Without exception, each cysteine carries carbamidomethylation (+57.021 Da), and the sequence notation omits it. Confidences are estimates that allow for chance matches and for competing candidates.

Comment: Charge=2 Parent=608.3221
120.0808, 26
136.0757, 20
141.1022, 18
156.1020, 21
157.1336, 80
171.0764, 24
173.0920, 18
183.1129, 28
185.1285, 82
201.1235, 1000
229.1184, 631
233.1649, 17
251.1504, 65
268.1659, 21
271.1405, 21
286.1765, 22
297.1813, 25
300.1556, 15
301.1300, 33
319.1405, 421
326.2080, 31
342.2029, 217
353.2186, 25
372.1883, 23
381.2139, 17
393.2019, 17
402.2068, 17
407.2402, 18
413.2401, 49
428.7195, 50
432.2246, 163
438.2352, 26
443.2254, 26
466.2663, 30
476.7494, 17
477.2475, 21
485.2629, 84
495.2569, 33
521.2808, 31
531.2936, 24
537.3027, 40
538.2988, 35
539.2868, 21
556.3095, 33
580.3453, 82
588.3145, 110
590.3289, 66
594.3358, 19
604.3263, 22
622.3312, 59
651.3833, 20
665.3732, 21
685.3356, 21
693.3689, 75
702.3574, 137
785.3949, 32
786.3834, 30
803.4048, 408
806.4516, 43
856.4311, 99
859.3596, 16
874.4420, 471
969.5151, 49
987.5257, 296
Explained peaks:
m/z 319.14: y2 +HY
m/z 432.22: y3 +I
m/z 531.29: y4 +V
m/z 588.31: y5 +G
m/z 702.36: y6 +N
m/z 803.40: y7 +T
m/z 402.21: y7^2+
m/z 874.44: y8 +A
m/z 987.53: y9 +L
m/z 229.12: b2 +DI
m/z 342.20: b3 +L
m/z 413.24: b4 +A
m/z 301.13: y2-18
m/z 685.34: y6-17
m/z 785.39: y7-18
m/z 786.38: y7-17
m/z 393.20: y7-18^2+
m/z 856.43: y8-18
m/z 428.72: y8-18^2+
m/z 969.52: y9-18
m/z 485.26: y9-18^2+
m/z 201.12: a2
m/z 157.13: int. LA-28
m/z 173.09: int. AT
m/z 185.13: int. LA
m/z 251.15: int. IH
m/z 268.17: int. LAT-18
m/z 271.14: int. NGV
m/z 286.18: int. LAT
m/z 372.19: int. TNGV
m/z 407.24: int. GVIH
m/z 136.08: imm Y
Interpretation: DILATNGVIHY
Estimated probability: 0.99
Close rivals: -
Formula: C55H86N14O17 | Monoisotopic mass: 1214.6295 Da | Neutral mass: 1214.630 Da | Termini: one end was not made by the enzyme

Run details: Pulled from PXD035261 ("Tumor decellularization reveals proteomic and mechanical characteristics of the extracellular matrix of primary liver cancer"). Species sampled: Homo sapiens. Enzymatic digestion was performed using trypsin. Fragmentation was carried out by HCD, with Orbitrap Fusion Lumos as the instrument.